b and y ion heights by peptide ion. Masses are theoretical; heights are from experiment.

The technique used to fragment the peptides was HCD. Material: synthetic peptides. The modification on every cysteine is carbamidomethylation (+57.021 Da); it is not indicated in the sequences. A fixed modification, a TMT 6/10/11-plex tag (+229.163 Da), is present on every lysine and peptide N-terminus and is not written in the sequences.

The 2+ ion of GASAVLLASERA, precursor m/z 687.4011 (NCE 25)
246.156 ... 0.49 [y2]
287.192 ... 0.14 [b1]
358.229 ... 0.27 [b2]
516.298 ... 0.17 [b4]
533.268 ... 0.13 [y5]
615.366 ... 0.36 [b5]
642.877 ... 1.00 [b11 2+]
646.352 ... 0.20 [y6]
728.450 ... 0.44 [b6]
759.436 ... 0.19 [y7]
841.534 ... 0.33 [b7]
858.504 ... 0.13 [y8]
912.572 ... 0.30 [b8]
929.541 ... 0.12 [y9]
1016.573 ... 0.14 [y10]
1128.646 ... 0.15 [b10]

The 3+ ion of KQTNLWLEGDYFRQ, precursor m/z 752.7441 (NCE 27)
147.076 ... 0.13 [y1]
294.218 ... 0.08 [b1 2+]
303.178 ... 0.05 [y2]
358.247 ... 0.11 [b2 2+]
408.771 ... 0.22 [b3 2+]
450.246 ... 0.06 [y3]
465.792 ... 0.41 [b4 2+]
522.334 ... 0.99 [b5 2+]
587.428 ... 0.02 [b1]
607.285 ... 0.03 [y9 2+]
613.309 ... 0.77 [y4]
615.374 ... 0.99 [b6 2+]
671.916 ... 0.88 [b7 2+]
728.336 ... 0.05 [y5]
736.437 ... 0.81 [b8 2+]
764.948 ... 0.10 [b9 2+]
785.358 ... 0.41 [y6]
822.461 ... 1.00 [b10 2+]
903.993 ... 0.09 [b11 2+]
914.400 ... 0.33 [y7]
930.577 ... 0.03 [b4]
977.527 ... 0.04 [b12 2+]
1027.484 ... 0.34 [y8]
1043.661 ... 0.06 [b5]
1213.564 ... 0.16 [y9]
1326.648 ... 0.04 [y10]

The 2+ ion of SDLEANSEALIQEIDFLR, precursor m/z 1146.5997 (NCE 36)
175.119 ... 0.42 [y1]
288.203 ... 0.06 [y2]
317.202 ... 0.16 [b1]
432.229 ... 1.00 [b2]
435.271 ... 0.84 [y3]
545.313 ... 0.26 [b3]
550.298 ... 0.10 [y4]
663.382 ... 0.16 [y5]
674.356 ... 0.55 [b4]
745.393 ... 0.19 [b5]
792.425 ... 0.06 [y6]
859.436 ... 0.23 [b6]
920.484 ... 0.13 [y7]
946.468 ... 0.10 [b7]
1033.568 ... 0.10 [y8]
1075.510 ... 0.23 [b8]
1146.548 ... 0.29 [b9]
1217.689 ... 0.13 [y10]
1259.632 ... 0.23 [b10]
1346.731 ... 0.06 [y11]
1372.716 ... 0.10 [b11]
1433.763 ... 0.06 [y12]
1547.806 ... 0.06 [y13]
1618.844 ... 0.06 [y14]

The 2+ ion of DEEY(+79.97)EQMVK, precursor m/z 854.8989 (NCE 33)
345.197 ... 0.62 [b1]
376.276 ... 1.00 [y1]
474.240 ... 0.33 [b2]
475.344 ... 0.36 [y2]
603.282 ... 0.28 [b3]
606.385 ... 0.23 [y3]
734.443 ... 0.22 [y4]
863.486 ... 0.16 [y5]
975.355 ... 0.22 [b5]
1103.413 ... 0.21 [b6]
1106.516 ... 0.10 [y6]
1234.454 ... 0.18 [b7]
1333.522 ... 0.22 [b8]

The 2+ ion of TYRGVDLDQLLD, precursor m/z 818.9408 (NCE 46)
247.129 ... 0.05 [y2]
331.218 ... 0.13 [b1]
360.213 ... 0.06 [y3]
461.253 ... 0.92 [b6 2+]
494.281 ... 0.13 [b2]
517.795 ... 0.05 [b7 2+]
575.309 ... 1.00 [b8 2+]
639.338 ... 0.13 [b9 2+]
650.382 ... 0.07 [b3]
921.499 ... 0.51 [b6]
1034.583 ... 0.06 [b7]
1149.610 ... 0.58 [b8]
1277.669 ... 0.06 [b9]

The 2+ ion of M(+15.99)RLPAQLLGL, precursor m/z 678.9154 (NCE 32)
132.102 ... 0.05 [y1]
189.123 ... 0.14 [y2]
302.207 ... 0.12 [y3]
377.206 ... 0.02 [b1]
407.744 ... 0.06 [b5 2+]
415.292 ... 0.09 [y4]
471.773 ... 0.34 [b6 2+]
528.315 ... 0.73 [b7 2+]
533.307 ... 0.05 [b2]
543.350 ... 0.02 [y5]
584.857 ... 1.00 [b8 2+]
613.368 ... 0.46 [b9 2+]
711.440 ... 0.06 [y7]
814.481 ... 0.02 [b5]
824.524 ... 0.02 [y8]
942.539 ... 0.07 [b6]
980.625 ... 0.04 [y9]
1055.623 ... 0.09 [b7]
1168.707 ... 0.02 [b8]

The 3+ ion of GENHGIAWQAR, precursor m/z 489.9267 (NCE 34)
175.119 ... 0.12 [y1]
246.156 ... 0.03 [y2]
287.192 ... 0.01 [b1]
334.172 ... 0.58 [b4 2+]
362.682 ... 1.00 [b5 2+]
374.215 ... 0.08 [y3]
416.234 ... 0.11 [b2]
419.224 ... 0.16 [b6 2+]
454.743 ... 0.10 [b7 2+]
469.751 ... 0.04 [y8 2+]
526.773 ... 0.02 [y9 2+]
530.277 ... 0.67 [b3]
560.294 ... 0.28 [y4]
611.812 ... 0.02 [b9 2+]
631.331 ... 0.73 [y5]
647.331 ... 0.02 [b10 2+]
667.336 ... 0.03 [b4]
724.358 ... 0.05 [b5]
744.415 ... 0.25 [y6]
801.437 ... 0.50 [y7]

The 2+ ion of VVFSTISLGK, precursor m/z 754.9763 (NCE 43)
329.239 ... 1.00 [b1]
376.276 ... 0.17 [y1]
428.307 ... 0.47 [b2]
433.297 ... 0.33 [y2]
546.381 ... 0.12 [y3]
575.375 ... 0.15 [b3]
633.413 ... 0.20 [y4]
662.407 ... 0.11 [b4]
746.497 ... 0.07 [y5]
763.455 ... 0.11 [b5]
847.545 ... 0.05 [y6]
876.539 ... 0.05 [b6]
934.577 ... 0.07 [y7]
963.571 ... 0.06 [b7]
1081.646 ... 0.07 [y8]
1180.714 ... 0.05 [y9]